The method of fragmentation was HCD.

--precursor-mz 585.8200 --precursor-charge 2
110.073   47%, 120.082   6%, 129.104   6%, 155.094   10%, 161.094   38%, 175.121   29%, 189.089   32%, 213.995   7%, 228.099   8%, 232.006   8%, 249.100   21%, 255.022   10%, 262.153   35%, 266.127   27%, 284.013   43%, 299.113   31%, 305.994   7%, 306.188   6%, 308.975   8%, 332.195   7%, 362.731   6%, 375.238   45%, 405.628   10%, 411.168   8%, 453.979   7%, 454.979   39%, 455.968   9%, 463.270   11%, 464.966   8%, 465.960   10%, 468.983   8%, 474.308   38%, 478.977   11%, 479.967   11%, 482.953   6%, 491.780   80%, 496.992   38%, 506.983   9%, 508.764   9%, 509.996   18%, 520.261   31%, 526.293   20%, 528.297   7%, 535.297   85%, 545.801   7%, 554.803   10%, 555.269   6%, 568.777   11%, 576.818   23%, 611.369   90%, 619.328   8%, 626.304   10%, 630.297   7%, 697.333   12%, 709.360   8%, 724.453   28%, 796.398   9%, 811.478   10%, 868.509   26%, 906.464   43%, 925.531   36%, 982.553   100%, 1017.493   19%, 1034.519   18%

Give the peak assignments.
175.12  y1
262.15  y2
375.24  y3
474.31  y4
611.37  y5
724.45  y6
362.73  y6++
868.51  y8
925.53  y9
463.27  y9++
982.55  y10
491.78  y10++
535.30  y11++
189.09  b2
697.33  b8
796.40  b9
526.29  y11-H2O++
228.10  b3-H2O
161.09  a2
576.82  precursor-H2O++
110.07  immonium H

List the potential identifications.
{"TSGGGSIHVISR": "almost certain"}

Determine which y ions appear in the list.
y1, y2, y3, y4, y5, y6, y8, y9, y10 and y11.